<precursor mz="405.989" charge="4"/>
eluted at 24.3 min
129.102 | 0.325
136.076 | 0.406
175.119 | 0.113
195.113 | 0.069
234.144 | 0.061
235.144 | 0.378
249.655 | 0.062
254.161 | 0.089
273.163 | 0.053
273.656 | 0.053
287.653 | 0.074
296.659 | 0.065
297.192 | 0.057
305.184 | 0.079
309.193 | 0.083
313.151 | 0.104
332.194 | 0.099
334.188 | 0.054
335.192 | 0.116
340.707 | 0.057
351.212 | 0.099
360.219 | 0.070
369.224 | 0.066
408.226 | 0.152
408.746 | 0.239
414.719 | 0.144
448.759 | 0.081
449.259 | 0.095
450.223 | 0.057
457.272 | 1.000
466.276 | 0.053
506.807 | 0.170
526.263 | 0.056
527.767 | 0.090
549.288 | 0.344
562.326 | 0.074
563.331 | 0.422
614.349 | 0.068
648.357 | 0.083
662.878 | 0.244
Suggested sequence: PAKPSQVPPRPPPPR, probability 0.99
Modified residues: none
Chemical formula: C74H121N23O18
Theoretical neutral mass: 1619.9260 Da
From protein: Mitogen-activated protein kinase kinase kinase kinase 3 (MAP4K3, Q8IVH8)
Location: 468-482
Measured neutral mass: 1619.927 Da
Order not fixed by the main ion series: P1-K3, S5-Q6
Fragment annotation:
129.102 | 0.325 unassigned
136.076 | 0.406 unassigned
175.119 | 0.113 y1
195.113 | 0.069 internal-PP
234.144 | 0.061 unassigned
235.144 | 0.378 unassigned
249.655 | 0.062 unassigned
254.161 | 0.089 y2-H2O
273.163 | 0.053 unassigned
273.656 | 0.053 y5-NH3++
287.653 | 0.074 unassigned
296.659 | 0.065 b6-NH3++
297.192 | 0.057 b3
305.184 | 0.079 y8+++
309.193 | 0.083 unassigned
313.151 | 0.104 internal-PSQ
332.194 | 0.099 unassigned
334.188 | 0.054 unassigned
335.192 | 0.116 unassigned
340.707 | 0.057 unassigned
351.212 | 0.099 y3-H2O
360.219 | 0.070 y6++
369.224 | 0.066 y3
408.226 | 0.152 unassigned
408.746 | 0.239 y7++
414.719 | 0.144 unassigned
448.759 | 0.081 y8-NH3++
449.259 | 0.095 unassigned
450.223 | 0.057 unassigned
457.272 | 1.000 y8++
466.276 | 0.053 y4
506.807 | 0.170 y9++
526.263 | 0.056 unassigned
527.767 | 0.090 unassigned
549.288 | 0.344 unassigned
562.326 | 0.074 y10-NH3++
563.331 | 0.422 y5
614.349 | 0.068 y11++
648.357 | 0.083 unassigned
662.878 | 0.244 y12++

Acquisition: The specimen is from Homo sapiens. Frag. method: HCD.